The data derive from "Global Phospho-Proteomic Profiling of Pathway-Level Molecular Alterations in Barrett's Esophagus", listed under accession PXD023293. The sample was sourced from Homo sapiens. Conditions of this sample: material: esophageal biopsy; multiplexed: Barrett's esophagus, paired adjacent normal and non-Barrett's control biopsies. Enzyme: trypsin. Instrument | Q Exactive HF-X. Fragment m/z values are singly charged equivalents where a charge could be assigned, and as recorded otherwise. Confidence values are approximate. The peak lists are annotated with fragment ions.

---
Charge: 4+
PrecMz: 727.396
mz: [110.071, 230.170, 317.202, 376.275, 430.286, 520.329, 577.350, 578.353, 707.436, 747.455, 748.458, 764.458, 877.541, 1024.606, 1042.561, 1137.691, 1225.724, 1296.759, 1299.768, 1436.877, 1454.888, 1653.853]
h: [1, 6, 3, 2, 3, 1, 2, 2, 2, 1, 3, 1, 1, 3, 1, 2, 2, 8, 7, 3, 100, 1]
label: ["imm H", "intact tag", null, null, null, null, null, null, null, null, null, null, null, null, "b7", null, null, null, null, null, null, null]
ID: [+229.1629]-QVLDLEDLVFTQGSHFMANK[+229.1629]R
Confidence: weak
Alternative assignments: nothing close
Neutral mass: 2905.555 Da